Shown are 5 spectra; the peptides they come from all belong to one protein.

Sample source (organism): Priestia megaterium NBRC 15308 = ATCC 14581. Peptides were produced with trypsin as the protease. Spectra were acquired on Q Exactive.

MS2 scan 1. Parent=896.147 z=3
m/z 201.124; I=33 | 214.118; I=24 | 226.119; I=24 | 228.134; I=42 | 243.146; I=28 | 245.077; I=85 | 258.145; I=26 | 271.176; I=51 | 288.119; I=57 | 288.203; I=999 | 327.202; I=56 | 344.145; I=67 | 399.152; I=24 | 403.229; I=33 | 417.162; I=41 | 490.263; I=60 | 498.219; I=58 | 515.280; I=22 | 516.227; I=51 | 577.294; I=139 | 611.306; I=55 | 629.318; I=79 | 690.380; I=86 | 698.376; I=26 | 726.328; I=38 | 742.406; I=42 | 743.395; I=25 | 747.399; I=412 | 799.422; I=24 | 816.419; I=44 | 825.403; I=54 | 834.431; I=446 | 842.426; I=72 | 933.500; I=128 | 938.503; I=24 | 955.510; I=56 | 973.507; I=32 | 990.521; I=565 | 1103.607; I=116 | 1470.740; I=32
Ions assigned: 288.203 is y2 +LR; 403.229 is y3 +D; 490.263 is y4 +S; 577.294 is y5 +S; 690.380 is y6 +I; 747.399 is y7 +G; 834.431 is y8 +S; 933.500 is y9 +V; 990.521 is y10 +G; 1103.607 is y11 +L; 288.119 is b3 +TAD; 417.162 is b4 +E; 516.227 is b5 +V; 629.318 is b6 +L; 842.426 is b8 +NV; 955.510 is b9 +L; 1470.740 is b14; 271.176 is y2-NH3; 816.419 is y8-H2O; 399.152 is b4-H2O; 498.219 is b5-H2O; 611.306 is b6-H2O; 726.328 is b7-NH3; 825.403 is b8-NH3; 201.124 is internal IS; 214.118 is internal NV; 228.134 is internal LN; 243.146 is internal NK; 245.077 is internal DE; 258.145 is internal KE; 327.202 is internal VLN; 344.145 is internal DEV
Top hit: TADEVLNVLNKESGLLGVSGISSDLR
Estimated confidence: 0.99

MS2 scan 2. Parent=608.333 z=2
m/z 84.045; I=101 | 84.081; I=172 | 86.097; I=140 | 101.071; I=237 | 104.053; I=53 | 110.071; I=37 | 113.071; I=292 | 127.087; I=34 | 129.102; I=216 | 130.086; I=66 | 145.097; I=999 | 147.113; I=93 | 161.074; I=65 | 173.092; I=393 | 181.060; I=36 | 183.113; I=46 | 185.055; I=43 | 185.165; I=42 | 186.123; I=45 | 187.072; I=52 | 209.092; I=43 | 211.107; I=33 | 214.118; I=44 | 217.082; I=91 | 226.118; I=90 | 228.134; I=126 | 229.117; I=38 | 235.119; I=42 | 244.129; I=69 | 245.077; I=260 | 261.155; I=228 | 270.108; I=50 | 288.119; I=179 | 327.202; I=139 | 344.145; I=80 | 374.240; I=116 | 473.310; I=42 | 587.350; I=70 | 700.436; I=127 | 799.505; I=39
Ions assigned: 147.113 is y1 +K; 261.155 is y2 +N; 374.240 is y3 +L; 473.310 is y4 +V; 587.350 is y5 +N; 700.436 is y6 +L; 799.505 is y7 +V; 173.092 is b2 +TA; 288.119 is b3 +D; 129.102 is y1-H2O; 130.086 is y1-NH3; 244.129 is y2-NH3; 270.108 is b3-H2O; 145.097 is a2; 186.123 is internal NV-CO; 187.072 is internal AD; 211.107 is internal EV-H2O; 214.118 is internal NV; 217.082 is internal DE-CO; 228.134 is internal LN; 229.117 is internal EV; 245.077 is internal DE; 327.202 is internal VLN; 344.145 is internal DEV; 84.045 is imm. E-H2O; 84.081 is imm. K-NH3; 86.097 is imm. L/I
Top hit: TADEVLNVLNK
Estimated confidence: 0.99

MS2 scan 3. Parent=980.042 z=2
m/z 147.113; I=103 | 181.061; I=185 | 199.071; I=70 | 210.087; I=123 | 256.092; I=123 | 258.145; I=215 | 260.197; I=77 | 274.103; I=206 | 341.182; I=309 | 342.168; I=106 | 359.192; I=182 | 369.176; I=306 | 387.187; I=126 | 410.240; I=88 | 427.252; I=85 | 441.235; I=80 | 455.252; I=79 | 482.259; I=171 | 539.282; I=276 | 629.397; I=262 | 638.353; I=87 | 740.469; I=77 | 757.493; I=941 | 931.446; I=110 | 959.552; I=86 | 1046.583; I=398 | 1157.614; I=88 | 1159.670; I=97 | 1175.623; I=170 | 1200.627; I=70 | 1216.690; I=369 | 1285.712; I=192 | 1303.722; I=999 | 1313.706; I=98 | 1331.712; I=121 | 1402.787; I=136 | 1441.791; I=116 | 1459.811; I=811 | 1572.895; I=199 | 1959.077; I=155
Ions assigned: 147.113 is y1 +K; 260.197 is y2 +I; 757.493 is y6; 959.552 is y8 +SD; 1046.583 is y9 +S; 1159.670 is y10 +I; 1216.690 is y11 +G; 1303.722 is y12 +S; 1402.787 is y13 +V; 1459.811 is y14 +G; 1572.895 is y15 +L; 274.103 is b3 +ESG; 387.187 is b4 +L; 740.469 is y6-NH3; 1285.712 is y12-H2O; 1441.791 is y14-H2O; 199.071 is b2-H2O; 256.092 is b3-H2O; 369.176 is b4-H2O; 482.259 is b5-H2O; 539.282 is b6-H2O; 638.353 is b7-H2O; 359.192 is a4; 1959.077 is p; 258.145 is internal SGL
Top hit: ESGLLGVSGISSDLRDLIK
Estimated confidence: 0.99

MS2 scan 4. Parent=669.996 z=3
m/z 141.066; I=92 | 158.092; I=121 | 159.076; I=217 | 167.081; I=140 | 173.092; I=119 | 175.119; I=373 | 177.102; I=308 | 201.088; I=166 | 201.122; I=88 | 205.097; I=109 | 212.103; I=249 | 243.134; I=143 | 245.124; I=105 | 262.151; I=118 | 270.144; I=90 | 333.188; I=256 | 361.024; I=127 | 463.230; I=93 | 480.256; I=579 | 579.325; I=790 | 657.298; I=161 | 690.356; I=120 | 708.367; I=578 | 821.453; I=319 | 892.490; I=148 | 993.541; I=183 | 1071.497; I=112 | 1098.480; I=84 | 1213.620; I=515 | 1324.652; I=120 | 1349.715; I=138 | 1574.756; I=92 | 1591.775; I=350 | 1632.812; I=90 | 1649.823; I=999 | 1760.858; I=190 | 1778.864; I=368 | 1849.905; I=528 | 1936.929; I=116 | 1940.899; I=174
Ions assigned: 175.119 is y1 +R; 262.151 is y2 +S; 333.188 is y3 +A; 480.256 is y4 +F; 579.325 is y5 +V; 708.367 is y6 +E; 821.453 is y7 +L; 892.490 is y8 +A; 993.541 is y9 +T; 1349.715 is y12 +RAE; 1649.823 is y15 +GNE; 1778.864 is y16 +E; 1849.905 is y17 +A; 1936.929 is y18 +S; 159.076 is b2 +AS; 158.092 is y1-NH3; 245.124 is y2-NH3; 463.230 is y4-NH3; 690.356 is y6-H2O; 1760.858 is y16-H2O; 141.066 is b2-H2O; 212.103 is b3-H2O; 1098.480 is b11-H2O; 173.092 is internal TA; 201.088 is internal AE; 243.134 is internal LE
Top hit: ASAEGNERAETALEVFASR
Estimated confidence: 0.99

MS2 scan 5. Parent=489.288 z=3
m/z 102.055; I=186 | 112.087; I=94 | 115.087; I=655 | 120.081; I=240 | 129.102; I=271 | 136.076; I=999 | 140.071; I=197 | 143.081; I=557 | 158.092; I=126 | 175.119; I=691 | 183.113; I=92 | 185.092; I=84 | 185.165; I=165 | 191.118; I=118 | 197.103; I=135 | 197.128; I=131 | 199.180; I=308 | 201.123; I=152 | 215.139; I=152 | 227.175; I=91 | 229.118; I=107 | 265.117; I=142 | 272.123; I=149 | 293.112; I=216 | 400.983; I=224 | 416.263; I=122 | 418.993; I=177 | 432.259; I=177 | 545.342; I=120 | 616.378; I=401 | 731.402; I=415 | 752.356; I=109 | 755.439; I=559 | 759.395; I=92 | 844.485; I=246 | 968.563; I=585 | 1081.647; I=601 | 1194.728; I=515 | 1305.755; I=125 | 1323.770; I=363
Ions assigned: 175.119 is y1 +R; 416.263 is y3 +QL; 755.439 is y6 +PIE; 968.563 is y8 +GR; 1081.647 is y9 +L; 1194.728 is y10 +L; 1323.770 is y11 +E; 143.081 is b2 +AA; 272.123 is b3 +E; 158.092 is y1-NH3; 1305.755 is y11-H2O; 115.087 is a2; 199.180 is internal LL-CO; 227.175 is internal LL; 102.055 is imm. E; 112.087 is imm. R-NH3
Top hit: AAELLGRPIEQLR
Estimated confidence: 0.99

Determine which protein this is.
Acetate kinase (ackA, A0A0B6ANN3).

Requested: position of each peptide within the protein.
AAELLGRPIEQLR (189-201), TADEVLNVLNK (258-268), TADEVLNVLNKESGLLGVSGISSDLR (258-283), ESGLLGVSGISSDLRDLIK (269-287), ASAEGNERAETALEVFASR (288-306).

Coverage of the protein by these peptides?
62 of 396 residues (16%).